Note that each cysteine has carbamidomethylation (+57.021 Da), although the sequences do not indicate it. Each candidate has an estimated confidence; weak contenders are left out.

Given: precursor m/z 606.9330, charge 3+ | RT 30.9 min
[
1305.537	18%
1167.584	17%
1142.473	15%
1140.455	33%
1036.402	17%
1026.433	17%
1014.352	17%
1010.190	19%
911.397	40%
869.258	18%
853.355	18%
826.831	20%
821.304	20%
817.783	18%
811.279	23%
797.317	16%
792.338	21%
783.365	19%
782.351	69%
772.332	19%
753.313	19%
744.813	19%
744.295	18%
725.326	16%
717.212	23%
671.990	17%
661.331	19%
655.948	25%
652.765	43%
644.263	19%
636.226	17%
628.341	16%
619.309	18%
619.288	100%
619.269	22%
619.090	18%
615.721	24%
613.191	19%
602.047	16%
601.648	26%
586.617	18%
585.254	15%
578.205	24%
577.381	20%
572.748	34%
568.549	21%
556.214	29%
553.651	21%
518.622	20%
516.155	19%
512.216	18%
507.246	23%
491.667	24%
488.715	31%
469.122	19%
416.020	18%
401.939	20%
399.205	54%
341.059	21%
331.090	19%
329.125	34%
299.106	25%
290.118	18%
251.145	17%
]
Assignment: LISW[+15.9949]YDNEYGYSHR
Estimated probability: 0.70
Alternatives: something else [0.30]
Neutral mass: 1817.777 Da
Assigned peaks:
| m/z | ion |
|---|---|
| 619.288 | y5 |
| 782.351 | y6 |
| 399.205 | y3 |
| 911.397 | y7 |
| 1140.455 | y9 |
| 661.331 | b5-H2O |
| 744.295 | y11-H2O++ |
| 853.355 | y13++ |

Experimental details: Conditions of this sample: organism: Macaca fascicularis; material: sperm. Digestion of the proteins employed trypsin. Source instrument: timsTOF Pro.